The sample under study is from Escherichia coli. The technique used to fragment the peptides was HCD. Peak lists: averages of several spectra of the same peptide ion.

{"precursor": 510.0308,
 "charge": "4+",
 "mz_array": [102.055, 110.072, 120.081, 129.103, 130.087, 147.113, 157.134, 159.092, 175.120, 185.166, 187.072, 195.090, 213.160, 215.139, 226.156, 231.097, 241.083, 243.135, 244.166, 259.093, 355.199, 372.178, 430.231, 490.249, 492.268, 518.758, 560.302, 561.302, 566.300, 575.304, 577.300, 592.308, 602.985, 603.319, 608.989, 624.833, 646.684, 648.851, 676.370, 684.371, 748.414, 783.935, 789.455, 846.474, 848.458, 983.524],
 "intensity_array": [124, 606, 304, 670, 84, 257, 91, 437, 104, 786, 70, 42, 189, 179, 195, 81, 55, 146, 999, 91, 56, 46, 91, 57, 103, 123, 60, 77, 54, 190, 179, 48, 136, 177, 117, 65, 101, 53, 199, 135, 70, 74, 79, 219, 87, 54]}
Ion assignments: 147.113 [y1], 244.166 [y2], 430.231 [y4], 577.300 [y5], 676.370 [y6], 789.455 [y7], 846.474 [y8], 983.524 [y9], 492.268 [y9++], 592.308 [y11++], 648.851 [y12++], 684.371 [y13++], 748.414 [y14++], 783.935 [y15++], 848.458 [y16++], 608.989 [y17+++], 646.684 [y18+++], 213.160 [b2], 624.833 [b12++], 129.103 [y1-H2O], 130.087 [y1-NH3], 226.156 [y2-H2O], 355.199 [y3-H2O], 185.166 [a2], 187.072 [int(GE)], 195.090 [int(HG)], 215.139 [int(IE-CO)], 231.097 [int(EE-CO)], 241.083 [int(EE-H2O)], 243.135 [int(IE)], 259.093 [int(EE)], 372.178 [int(IEE)], 102.055 [imm E], 110.072 [imm H], 120.081 [imm F]
Likeliest peptide: VIEEAKALAEHGIVFGEPK - 99%
Elemental formula: C93H149N23O28 | Theoretical neutral mass: 2036.0942 Da | Explained intensity: 82% | Organism: Escherichia coli | Stretches of unproven order: A9-E10, G16-E17